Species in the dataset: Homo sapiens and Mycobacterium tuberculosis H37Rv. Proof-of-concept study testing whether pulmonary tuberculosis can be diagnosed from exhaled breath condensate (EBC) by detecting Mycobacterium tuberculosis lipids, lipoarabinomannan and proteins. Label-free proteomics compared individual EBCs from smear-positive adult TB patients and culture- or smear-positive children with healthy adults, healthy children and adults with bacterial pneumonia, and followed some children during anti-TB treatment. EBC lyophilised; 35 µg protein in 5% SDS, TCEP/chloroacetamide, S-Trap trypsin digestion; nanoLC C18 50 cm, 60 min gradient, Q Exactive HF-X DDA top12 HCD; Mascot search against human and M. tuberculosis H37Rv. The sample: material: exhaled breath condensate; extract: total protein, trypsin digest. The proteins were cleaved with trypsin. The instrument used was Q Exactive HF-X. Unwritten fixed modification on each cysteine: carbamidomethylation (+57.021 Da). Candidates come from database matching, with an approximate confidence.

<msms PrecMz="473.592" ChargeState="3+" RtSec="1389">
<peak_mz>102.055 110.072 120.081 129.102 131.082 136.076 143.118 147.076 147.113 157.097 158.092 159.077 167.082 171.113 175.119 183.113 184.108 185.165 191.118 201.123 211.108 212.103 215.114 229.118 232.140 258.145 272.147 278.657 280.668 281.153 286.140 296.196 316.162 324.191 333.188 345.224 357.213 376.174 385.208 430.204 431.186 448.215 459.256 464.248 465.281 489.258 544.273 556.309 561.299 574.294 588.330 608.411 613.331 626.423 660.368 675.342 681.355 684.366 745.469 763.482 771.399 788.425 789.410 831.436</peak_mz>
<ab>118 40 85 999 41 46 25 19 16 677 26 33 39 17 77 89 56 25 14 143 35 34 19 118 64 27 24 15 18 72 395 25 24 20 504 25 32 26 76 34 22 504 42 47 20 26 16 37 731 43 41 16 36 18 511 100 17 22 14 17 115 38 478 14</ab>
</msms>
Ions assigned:
y1+ +K: 147.113
y5+: 459.256
y6+ +P: 556.309
y6++: 278.657
y7+ +G: 613.331
y8+ +A: 684.366
y9+ +F: 831.436
b3+ +THH: 376.174
b4+ +L: 489.258
b5+ +V: 588.330
y1-H2O+: 129.102
b7-H2O+: 788.425
Imm-H: 110.072
Imm-F: 120.081
Ranking:
#1 THHLVFAGPPGTGK	90%
Modified residues: none
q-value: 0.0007
Source protein: ESX-3 secretion system protein EccA3 (eccA3, P9WPI3)
Observed mass: 1417.754 Da
Order not shown by the fragments: T1-H3, P10-G13
Another precursor seems to contribute: GVEVIDTGR/2 at m/z 473.26, with b2+ 157.097, y1+ 175.119, y2+ 232.140, b3+ 286.140, y3+ 333.188, b4+ 385.208, y4+ 448.215, y5+ 561.299, y6+ 660.368, y7+ 789.410